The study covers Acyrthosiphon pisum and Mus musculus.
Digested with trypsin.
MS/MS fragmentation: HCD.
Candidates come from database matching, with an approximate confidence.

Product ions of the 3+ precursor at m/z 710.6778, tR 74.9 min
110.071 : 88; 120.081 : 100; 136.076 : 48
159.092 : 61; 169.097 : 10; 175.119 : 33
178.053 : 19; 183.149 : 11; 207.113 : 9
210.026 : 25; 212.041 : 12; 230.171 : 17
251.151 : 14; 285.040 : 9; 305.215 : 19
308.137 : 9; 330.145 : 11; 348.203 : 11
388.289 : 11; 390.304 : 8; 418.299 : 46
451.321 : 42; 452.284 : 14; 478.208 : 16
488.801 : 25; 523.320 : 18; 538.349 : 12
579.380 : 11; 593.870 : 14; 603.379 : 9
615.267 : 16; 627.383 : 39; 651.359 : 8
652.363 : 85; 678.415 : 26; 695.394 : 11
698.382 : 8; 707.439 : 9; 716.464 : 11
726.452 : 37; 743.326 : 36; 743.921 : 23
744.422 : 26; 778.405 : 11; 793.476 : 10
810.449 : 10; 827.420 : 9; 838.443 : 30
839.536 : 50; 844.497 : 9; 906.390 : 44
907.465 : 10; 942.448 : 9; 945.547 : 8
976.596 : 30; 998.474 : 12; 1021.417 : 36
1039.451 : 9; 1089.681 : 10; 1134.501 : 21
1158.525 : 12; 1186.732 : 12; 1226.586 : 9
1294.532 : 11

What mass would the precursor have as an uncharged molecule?
By the relation M = (m/z − 1.00728) × 3, M is 2129.012 Da.

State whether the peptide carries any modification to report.
Yes. Mods: a TMTpro tag on the N-terminus, oxidation on M5 and carbamidomethylation on C9.

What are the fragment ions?
- y1 +R, 175.119
- y4 +HLI, 538.349
- y6 +C[Carbamidomethyl]E, 827.420
- y7 +D, 942.448
- y9 +SE, 1158.525
- b1 +[TMTpro]-I, 418.299
- b3 +PY, 678.415
- a1, 390.304
- Imm-H, 110.071
- Imm-F, 120.081
- Imm-Y, 136.076
- intact tag, 305.215

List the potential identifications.
1. [TMTpro]-IPYFM[Oxidation]SEDC[Carbamidomethyl]EHLIR [0.90]